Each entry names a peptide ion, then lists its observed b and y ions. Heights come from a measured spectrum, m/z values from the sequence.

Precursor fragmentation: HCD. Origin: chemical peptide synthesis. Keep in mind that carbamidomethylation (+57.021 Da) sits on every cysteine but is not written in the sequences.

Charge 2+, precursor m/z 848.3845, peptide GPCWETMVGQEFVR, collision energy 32
[155.08,22] (b2)
[175.12,18] (y1)
[274.19,5] (y2)
[315.11,75] (b3)
[421.26,14] (y3)
[501.19,7] (b4)
[550.30,9] (y4)
[630.23,7] (b5)
[678.36,9] (y5)
[731.28,3] (b6)
[735.38,86] (y6)
[819.87,3] (y13²⁺)
[834.45,53] (y7)
[862.32,2] (b7)
[961.39,3] (b8)
[965.49,49] (y8)
[1018.41,1] (b9)
[1066.54,100] (y9)
[1195.58,86] (y10)
[1381.66,61] (y11)
[1541.69,23] (y12)

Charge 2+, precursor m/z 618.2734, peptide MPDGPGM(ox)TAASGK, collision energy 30
[147.11,5] (y1)
[204.13,10] (y2)
[229.10,7] (b2)
[291.17,13] (y3)
[344.13,12] (b3)
[362.20,6] (y4)
[401.15,9] (b4)
[418.20,7] (y9²⁺)
[433.24,4] (y5)
[446.71,8] (y10²⁺)
[504.23,4] (y11²⁺)
[534.29,6] (y6)
[552.75,100] (y12²⁺)
[555.22,1] (b6)
[681.32,2] (y7)
[702.26,1] (b7)
[738.35,4] (y8)
[803.31,1] (b8)
[835.40,14] (y9)
[874.34,2] (b9)
[892.42,21] (y10)
[945.38,3] (b10)
[1007.45,22] (y11)
[1032.41,1] (b11)
[1089.43,1] (b12)
[1104.50,11] (y12)

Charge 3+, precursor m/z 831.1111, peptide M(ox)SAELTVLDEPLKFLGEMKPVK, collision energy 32
[147.11,18] (y1)
[235.07,100] (b2)
[306.11,40] (b3)
[343.23,88] (y3)
[435.15,28] (b4)
[471.33,14] (y4)
[693.91,22] (y12²⁺)
[758.43,18] (y13²⁺)
[788.43,27] (y7)
[815.95,19] (y14²⁺)
[872.49,22] (y15²⁺)
[901.52,23] (y8)
[922.02,31] (y16²⁺)
[972.55,46] (y17²⁺)
[1029.09,28] (y18²⁺)
[1048.59,34] (y9)
[1093.61,22] (y19²⁺)
[1129.13,18] (y20²⁺)
[1386.82,33] (y12)
[1515.86,15] (y13)
[1630.89,14] (y14)
[1743.97,16] (y15)

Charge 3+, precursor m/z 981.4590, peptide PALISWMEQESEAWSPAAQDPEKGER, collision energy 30
[169.10,46] (b2)
[175.12,31] (y1)
[282.18,100] (b3)
[395.27,29] (b4)
[482.30,7] (b5)
[489.28,9] (y4)
[599.30,38] (y11²⁺)
[642.81,20] (y12²⁺)
[715.37,75] (y6)
[1029.50,24] (y9)
[1072.48,21] (y19²⁺)
[1138.00,19] (y20²⁺)
[1197.59,60] (y11)
[1231.04,20] (y21²⁺)
[1274.56,37] (y22²⁺)
[1284.62,30] (y12)
[1387.64,11] (y24²⁺)

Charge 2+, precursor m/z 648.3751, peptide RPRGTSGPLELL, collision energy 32
[132.10,7] (y1)
[245.19,10] (y2)
[254.16,8] (b2)
[356.70,2] (b7²⁺)
[405.22,3] (b8²⁺)
[410.26,2] (b3)
[461.76,10] (b9²⁺)
[526.29,100] (b10²⁺)
[582.83,33] (b11²⁺)
[584.37,3] (y5)
[712.38,3] (b7)
[922.52,3] (b9)
[1042.59,6] (y10)
[1051.56,9] (b10)
[1139.64,9] (y11)

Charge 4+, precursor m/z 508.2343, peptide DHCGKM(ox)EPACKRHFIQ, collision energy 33
[147.08,100] (y1)
[249.10,2] (b6³⁺)
[253.09,44] (b2)
[260.16,11] (y2)
[299.62,3] (b5²⁺)
[373.14,2] (b6²⁺)
[386.21,2] (y9³⁺)
[413.12,10] (b3)
[437.66,6] (b7²⁺)
[470.15,5] (b4)
[494.76,2] (y7²⁺)
[539.94,4] (y13³⁺)
[578.81,33] (y9²⁺)
[593.28,10] (y14³⁺)
[628.62,14] (b15³⁺)
[643.33,6] (y10²⁺)
[716.84,5] (y11²⁺)

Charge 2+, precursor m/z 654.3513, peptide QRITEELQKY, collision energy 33
[182.08,4] (y1)
[285.17,6] (b2)
[310.18,49] (y2)
[314.67,1] (b5²⁺)
[379.20,12] (b6²⁺)
[398.25,3] (b3)
[435.74,5] (b7²⁺)
[438.23,4] (y3)
[499.30,5] (b4)
[499.77,1] (b8²⁺)
[551.32,3] (y4)
[563.81,2] (b9²⁺)
[628.34,22] (b5)
[680.36,2] (y5)
[757.38,100] (b6)
[809.40,1] (y6)
[870.47,67] (b7)
[910.45,1] (y7)
[998.53,97] (b8)
[1023.54,1] (y8)
[1126.62,3] (b9)

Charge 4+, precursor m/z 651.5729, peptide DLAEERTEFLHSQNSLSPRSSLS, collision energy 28
[106.05,34] (y1)
[110.07,14] (Imm-H)
[219.13,13] (y2)
[229.12,34] (b2)
[300.16,6] (b3)
[323.68,4] (y6²⁺)
[367.20,3] (y7²⁺)
[472.72,2] (b8²⁺)
[586.61,5] (b15³⁺)
[630.65,2] (y17³⁺)
[631.82,2] (y12²⁺)
[646.35,53] (y6)
[653.31,10] (b17³⁺)
[671.33,5] (b11²⁺)
[714.84,3] (b12²⁺)
[725.70,6] (y19³⁺)
[733.38,53] (y7)
[768.71,16] (y20³⁺)
[778.87,5] (b13²⁺)
[792.39,100] (y21³⁺)
[795.72,32] (b21³⁺)
[830.43,5] (y15²⁺)
[833.41,52] (b22³⁺)
[835.89,22] (b14²⁺)
[846.47,8] (y8)
[879.41,33] (b15²⁺)
[935.95,5] (b16²⁺)
[979.47,3] (b17²⁺)
[1047.54,3] (y10)

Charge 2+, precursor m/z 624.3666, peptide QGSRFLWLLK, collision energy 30
[147.11,72] (y1)
[260.20,60] (y2)
[373.28,16] (y3)
[429.22,6] (b4)
[438.23,28] (b7²⁺)
[494.77,29] (b8²⁺)
[551.31,4] (b9²⁺)
[559.36,11] (y4)
[689.37,23] (b6)
[875.45,62] (b7)
[988.54,100] (b8)
[1101.62,57] (b9)